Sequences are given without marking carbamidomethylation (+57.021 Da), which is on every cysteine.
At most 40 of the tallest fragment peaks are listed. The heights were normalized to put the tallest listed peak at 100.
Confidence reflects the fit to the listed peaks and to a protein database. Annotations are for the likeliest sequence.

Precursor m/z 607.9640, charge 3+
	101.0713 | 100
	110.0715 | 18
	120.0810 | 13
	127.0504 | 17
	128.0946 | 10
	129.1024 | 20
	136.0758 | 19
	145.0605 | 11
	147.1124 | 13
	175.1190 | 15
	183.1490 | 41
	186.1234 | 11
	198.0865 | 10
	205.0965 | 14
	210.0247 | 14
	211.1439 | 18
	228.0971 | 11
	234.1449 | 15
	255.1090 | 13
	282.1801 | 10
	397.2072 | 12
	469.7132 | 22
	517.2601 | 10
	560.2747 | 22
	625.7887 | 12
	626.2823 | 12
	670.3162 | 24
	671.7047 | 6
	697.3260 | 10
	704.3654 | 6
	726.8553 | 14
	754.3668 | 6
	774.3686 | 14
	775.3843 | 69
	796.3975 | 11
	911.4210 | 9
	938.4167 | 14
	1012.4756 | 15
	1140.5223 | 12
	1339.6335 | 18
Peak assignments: immonium Q (101.0713), immonium H (110.0715), b2-H2O (127.0504), y1-H2O (129.1024), immonium Y (136.0758), b2 (145.0605), y1 (147.1124), PI-CO internal (183.1490), PI internal (211.1439), y2 (234.1449), b3-H2O (255.1090), PIA internal (282.1801), y3 (397.2072), y13+++ (517.2601), y4 (560.2747), y10-H2O++ (625.7887), y10-NH3++ (626.2823), y11++ (670.3162), y5 (697.3260), y12++ (726.8553), y13++ (775.3843), y6 (796.3975), y7 (911.4210), y8 (1012.4756), y9 (1140.5223), y11 (1339.6335)
Assignment: GSQPIAQQTDVHYYSK (99%)
Elemental formula: C80H120N22O27
Precursor mass error: +0.5 ppm
From protein: Ferlin 2 (TGRH88_069870, A0A7J6K2G0)
Protein's organism: Toxoplasma gondii
Precursor neutral mass: 1820.870 Da
Order taken from the database: G1-S2, A6-Q7

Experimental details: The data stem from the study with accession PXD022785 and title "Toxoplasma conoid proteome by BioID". Source species: Toxoplasma gondii RH. Recorded for this sample: strain: RH Δku80 TATi; material: tachyzoites; treatment: biotin; dose: 150 µM; time: 24 h; medium: ED1 medium in human foreskin fibroblasts; extract: streptavidin pulldown. Proteolytic enzyme: trypsin. The experiment used Q Exactive as its mass spectrometer.